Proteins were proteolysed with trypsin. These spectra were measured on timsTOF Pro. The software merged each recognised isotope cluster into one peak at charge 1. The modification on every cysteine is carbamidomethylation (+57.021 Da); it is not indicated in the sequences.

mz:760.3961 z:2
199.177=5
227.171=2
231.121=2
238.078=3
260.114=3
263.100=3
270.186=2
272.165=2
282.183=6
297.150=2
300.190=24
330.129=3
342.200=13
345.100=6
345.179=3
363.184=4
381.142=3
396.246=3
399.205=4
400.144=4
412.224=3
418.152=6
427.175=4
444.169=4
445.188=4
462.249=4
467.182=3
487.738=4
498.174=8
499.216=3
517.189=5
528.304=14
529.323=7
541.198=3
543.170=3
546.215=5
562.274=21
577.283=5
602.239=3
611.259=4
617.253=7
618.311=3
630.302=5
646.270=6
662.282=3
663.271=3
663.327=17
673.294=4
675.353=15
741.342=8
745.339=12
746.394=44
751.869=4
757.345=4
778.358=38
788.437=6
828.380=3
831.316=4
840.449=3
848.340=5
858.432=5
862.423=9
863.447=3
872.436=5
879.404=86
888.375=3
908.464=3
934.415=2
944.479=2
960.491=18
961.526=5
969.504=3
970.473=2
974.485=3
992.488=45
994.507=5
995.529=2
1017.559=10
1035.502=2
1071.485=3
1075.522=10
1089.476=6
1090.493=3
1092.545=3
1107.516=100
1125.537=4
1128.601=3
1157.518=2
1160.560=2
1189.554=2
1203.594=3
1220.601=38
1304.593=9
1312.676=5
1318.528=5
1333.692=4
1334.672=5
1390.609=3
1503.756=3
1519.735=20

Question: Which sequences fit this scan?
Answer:
- SVLLDLTDSNVESK	99%

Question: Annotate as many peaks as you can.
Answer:
ion	m/z
y10	1107.516
y8	879.404
y9	992.488
y11	1220.601
y7	778.358
b3	300.190
y6	663.327
b5	528.304
internal LLD	342.200
b3-H2O	282.183
y3	363.184
y4	462.249
y12	1333.692
y9-H2O++	487.738
parent-NH3++	751.869
y10-NH3	1090.493
y9-H2O	974.485
y11-NH3	1203.594
y3-H2O	345.179
b9	944.479

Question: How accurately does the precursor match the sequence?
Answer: The deviation from the calculated m/z of 760.3961 is 0.0 ppm.